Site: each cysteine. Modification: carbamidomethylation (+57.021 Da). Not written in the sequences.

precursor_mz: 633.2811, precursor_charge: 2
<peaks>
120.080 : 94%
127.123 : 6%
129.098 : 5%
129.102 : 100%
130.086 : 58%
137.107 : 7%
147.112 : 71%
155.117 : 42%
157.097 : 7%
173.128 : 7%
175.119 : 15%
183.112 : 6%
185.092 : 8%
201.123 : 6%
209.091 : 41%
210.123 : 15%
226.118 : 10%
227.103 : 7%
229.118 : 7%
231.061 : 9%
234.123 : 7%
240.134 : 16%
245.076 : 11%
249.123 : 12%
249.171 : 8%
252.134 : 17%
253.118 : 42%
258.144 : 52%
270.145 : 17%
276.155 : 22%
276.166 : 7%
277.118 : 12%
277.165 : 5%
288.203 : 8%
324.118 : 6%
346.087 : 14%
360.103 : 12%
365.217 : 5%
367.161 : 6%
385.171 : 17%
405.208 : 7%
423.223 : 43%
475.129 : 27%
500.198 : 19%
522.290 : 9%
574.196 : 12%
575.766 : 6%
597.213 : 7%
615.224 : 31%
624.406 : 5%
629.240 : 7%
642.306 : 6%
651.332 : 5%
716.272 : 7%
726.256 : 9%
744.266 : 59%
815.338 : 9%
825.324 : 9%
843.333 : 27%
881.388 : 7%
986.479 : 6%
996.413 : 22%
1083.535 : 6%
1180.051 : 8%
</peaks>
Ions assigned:
120.080: F immonium
129.102: y1-18
130.086: y1-17
147.112: y1
201.123: int. EV-28
229.118: int. EV
231.061: int. DD
245.076: int. DE
249.123: int. FE-28
252.134: b2-18
253.118: b2-17
258.144: y2-18
270.145: b2
276.155: y2
277.118: int. FE
346.087: int. DDD
360.103: int. DDE
367.161: b3-18
385.171: b3
405.208: y3-18
423.223: y3
475.129: int. DDDE
500.198: b4
522.290: y4
597.213: b5-18
615.224: b5
651.332: y5
716.272: a6
726.256: b6-18
744.266: b6
815.338: a7
825.324: b7-18
843.333: b7
881.388: y7
996.413: y8
Sequences that fit:
- [+26.0157]-DKDDDEVFEK (0.90)
Monoisotopic mass: 1264.5459 Da
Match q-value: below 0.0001
Organism: Homo sapiens
Stretches of unproven order: D1-K2

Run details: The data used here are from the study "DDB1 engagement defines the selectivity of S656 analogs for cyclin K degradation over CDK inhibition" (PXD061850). The origin of the sample is Homo sapiens. Experimental condition: strain: OCI-AML5; material: cells. Cleavage enzyme: trypsin. Fragmentation by HCD; spectra measured on Q Exactive HF.